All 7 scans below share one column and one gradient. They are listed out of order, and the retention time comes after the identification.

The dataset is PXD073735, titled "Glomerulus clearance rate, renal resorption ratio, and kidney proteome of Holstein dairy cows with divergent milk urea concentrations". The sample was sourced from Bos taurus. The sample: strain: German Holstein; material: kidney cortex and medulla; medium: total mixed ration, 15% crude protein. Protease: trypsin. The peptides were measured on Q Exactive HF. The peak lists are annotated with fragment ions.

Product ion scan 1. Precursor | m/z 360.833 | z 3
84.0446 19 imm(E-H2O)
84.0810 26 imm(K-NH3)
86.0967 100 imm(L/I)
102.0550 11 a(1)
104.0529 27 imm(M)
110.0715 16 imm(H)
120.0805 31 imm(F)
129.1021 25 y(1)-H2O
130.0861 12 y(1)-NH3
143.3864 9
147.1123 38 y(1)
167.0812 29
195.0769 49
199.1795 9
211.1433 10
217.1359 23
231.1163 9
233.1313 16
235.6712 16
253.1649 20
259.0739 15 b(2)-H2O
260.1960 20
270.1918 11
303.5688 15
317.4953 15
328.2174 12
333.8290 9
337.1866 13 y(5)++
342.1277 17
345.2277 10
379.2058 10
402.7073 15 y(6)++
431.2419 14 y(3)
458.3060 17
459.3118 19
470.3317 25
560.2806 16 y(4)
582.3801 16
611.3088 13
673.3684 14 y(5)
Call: EM(ox)MLEHFK
Chance of being right: 0.98
Alternative assignments: -
Retention time: 30.4 min

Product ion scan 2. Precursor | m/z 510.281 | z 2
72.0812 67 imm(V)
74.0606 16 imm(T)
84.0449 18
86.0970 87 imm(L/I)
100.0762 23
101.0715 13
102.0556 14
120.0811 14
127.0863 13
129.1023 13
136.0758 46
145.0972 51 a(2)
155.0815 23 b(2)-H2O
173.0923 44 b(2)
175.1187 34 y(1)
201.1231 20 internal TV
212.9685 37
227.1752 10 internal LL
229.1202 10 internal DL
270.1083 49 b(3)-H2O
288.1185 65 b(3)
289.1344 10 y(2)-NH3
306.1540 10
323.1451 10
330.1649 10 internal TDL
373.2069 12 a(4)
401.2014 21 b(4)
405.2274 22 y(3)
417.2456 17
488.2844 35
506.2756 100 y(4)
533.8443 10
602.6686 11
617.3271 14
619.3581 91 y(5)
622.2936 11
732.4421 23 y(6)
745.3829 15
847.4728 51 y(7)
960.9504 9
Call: ATDLLTVMR
Chance of being right: 0.99
Alternative assignments: -
Another precursor seems to contribute: VGGHAAEYGAEALER (3+, m/z 510.58): 417.25 y(3); 488.28 y(4); 617.33 y(5); 622.29 b(7); 745.38 y(7)
Retention time: 53.7 min

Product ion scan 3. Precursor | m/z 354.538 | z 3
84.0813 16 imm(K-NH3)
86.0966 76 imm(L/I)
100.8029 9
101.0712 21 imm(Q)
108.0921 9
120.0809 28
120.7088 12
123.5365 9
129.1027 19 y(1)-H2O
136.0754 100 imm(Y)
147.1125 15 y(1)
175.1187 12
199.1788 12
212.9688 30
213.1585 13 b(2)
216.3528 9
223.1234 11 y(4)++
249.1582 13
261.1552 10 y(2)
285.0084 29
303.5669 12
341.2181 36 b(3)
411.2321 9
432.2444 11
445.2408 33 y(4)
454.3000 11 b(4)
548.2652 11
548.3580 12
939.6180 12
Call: VLQLYPSNK
Chance of being right: 0.99
Alternative assignments: -
Retention time: 38.8 min

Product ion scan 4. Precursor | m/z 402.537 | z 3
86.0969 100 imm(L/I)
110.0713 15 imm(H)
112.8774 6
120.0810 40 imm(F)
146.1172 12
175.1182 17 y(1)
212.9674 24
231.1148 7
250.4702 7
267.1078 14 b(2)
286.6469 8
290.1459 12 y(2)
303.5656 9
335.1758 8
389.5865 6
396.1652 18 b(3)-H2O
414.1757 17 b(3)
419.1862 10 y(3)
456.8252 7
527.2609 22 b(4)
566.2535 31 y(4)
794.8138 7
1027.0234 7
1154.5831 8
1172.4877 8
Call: HEFLIFEDR
Chance of being right: 0.99
Alternative assignments: -
Retention time: 59.0 min

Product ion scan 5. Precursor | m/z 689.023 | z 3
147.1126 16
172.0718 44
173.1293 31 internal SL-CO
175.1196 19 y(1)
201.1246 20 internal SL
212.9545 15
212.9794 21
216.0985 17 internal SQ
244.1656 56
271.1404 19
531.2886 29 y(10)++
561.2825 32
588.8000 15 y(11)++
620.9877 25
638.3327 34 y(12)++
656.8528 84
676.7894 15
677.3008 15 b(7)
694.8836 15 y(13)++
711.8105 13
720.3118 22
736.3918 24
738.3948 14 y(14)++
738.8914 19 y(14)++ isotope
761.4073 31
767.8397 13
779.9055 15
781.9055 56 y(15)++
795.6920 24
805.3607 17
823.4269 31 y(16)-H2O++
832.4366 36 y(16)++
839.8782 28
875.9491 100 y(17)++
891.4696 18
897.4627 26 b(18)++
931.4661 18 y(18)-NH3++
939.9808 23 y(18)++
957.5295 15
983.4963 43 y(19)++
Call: VSQSTSSLVDASVSTTSRPR
Chance of being right: 0.99
Alternative assignments: -
Retention time: 33.4 min

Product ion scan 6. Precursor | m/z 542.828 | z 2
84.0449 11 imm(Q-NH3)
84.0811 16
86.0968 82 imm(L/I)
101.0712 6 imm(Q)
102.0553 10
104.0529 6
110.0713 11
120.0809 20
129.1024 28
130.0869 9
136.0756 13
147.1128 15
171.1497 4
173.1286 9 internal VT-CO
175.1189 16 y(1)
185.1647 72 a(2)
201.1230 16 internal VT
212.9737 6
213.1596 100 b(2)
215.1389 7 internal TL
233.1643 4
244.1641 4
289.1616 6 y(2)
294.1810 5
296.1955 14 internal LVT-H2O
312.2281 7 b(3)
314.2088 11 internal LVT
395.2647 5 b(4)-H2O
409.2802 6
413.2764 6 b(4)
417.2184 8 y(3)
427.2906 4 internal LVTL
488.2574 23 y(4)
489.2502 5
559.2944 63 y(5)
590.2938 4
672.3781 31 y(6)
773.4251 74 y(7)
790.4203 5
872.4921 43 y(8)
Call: VLVTLAAQNR
Chance of being right: 0.99
Alternative assignments: -
Retention time: 37.4 min

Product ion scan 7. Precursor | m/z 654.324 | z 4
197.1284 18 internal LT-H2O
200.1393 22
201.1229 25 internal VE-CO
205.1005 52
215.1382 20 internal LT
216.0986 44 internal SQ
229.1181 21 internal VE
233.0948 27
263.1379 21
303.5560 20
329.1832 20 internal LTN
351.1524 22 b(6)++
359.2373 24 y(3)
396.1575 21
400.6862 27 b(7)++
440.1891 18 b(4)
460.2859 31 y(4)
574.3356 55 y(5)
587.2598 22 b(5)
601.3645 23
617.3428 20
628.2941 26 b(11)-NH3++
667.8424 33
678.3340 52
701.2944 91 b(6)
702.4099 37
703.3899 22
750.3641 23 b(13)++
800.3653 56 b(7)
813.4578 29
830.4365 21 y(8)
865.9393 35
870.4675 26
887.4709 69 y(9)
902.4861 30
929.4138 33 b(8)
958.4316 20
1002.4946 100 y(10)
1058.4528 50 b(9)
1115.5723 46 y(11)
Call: HSQSFNVEELTNILDGGAQNTALR
Chance of being right: 0.99
Alternative assignments: -
Retention time: 75.4 min